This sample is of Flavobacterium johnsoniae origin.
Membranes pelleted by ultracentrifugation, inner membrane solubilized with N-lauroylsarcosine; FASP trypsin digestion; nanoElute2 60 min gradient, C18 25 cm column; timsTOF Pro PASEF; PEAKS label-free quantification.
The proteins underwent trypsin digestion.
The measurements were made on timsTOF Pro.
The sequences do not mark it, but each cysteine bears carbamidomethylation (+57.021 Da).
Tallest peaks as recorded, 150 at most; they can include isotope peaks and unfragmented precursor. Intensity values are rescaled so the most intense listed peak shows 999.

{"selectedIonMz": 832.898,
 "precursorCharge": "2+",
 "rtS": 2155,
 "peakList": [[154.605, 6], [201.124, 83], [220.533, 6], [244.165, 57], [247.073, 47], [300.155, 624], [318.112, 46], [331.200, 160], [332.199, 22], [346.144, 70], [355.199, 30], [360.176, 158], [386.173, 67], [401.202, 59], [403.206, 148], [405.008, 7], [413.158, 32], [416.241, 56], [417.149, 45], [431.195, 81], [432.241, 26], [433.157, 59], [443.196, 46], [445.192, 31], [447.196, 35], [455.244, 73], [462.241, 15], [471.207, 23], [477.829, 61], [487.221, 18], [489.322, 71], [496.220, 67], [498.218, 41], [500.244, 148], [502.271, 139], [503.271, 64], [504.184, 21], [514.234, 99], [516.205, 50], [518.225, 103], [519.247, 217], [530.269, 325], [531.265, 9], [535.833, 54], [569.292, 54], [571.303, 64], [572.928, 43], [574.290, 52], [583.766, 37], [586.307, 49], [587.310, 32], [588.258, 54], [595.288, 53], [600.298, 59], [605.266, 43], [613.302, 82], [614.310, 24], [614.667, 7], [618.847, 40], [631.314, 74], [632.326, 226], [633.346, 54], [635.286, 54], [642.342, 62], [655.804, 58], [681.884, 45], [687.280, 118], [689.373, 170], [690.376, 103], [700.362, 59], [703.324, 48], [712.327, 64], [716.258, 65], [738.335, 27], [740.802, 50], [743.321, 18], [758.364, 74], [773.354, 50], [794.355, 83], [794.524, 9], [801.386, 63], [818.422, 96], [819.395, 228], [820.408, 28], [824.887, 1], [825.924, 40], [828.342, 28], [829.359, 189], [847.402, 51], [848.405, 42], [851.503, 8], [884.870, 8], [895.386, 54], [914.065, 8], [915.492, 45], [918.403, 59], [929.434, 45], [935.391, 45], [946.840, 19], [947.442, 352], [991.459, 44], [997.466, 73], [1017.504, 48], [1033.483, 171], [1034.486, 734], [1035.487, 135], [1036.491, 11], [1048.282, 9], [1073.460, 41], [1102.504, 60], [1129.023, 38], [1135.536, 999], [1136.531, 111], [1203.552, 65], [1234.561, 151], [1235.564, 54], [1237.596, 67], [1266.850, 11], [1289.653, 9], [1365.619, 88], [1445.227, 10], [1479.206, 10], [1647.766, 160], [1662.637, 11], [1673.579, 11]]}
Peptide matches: {"AIDMVTSEEGLGMSPK": "secure"}
Modified residues: none
Formula: C69H117N17O26S2
Matched intensity: 50%
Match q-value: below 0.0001
From protein: Probable dual-specificity RNA methyltransferase RlmN (rlmN, A5FJ06)
Neutral mass: 1663.781 Da
Residues the ladder does not order: A1-D3, G10-G12, P15-K16
What each peak is: 244.17 (y(2)); 331.20 (y(3)); 462.24 (y(4)); 689.37 (y(7)); 818.42 (y(8)); 947.44 (y(9)); 1034.49 (y(10)); 1135.54 (y(11)); 1365.62 (y(13)); 300.16 (b(3)); 431.20 (b(4)); 530.27 (b(5)); 631.31 (b(6)); 847.40 (b(8)); 1203.55 (b(12)); 801.39 (y(8)-17); 401.20 (y(8)-17^2+); 929.43 (y(9)-18); 613.30 (b(6)-18); 502.27 (a(5)); 819.40 (a(8)); 201.12 (internal VT); 346.14 (internal DMV); 447.20 (internal DMVT); 503.27 (a(5) M+1); 614.31 (b(6)-18 M+1); 690.38 (y(7) M+1); 848.41 (b(8) M+1); 1035.49 (y(10) M+1); 1036.49 (y(10) M+2); 1136.53 (y(11) M+1)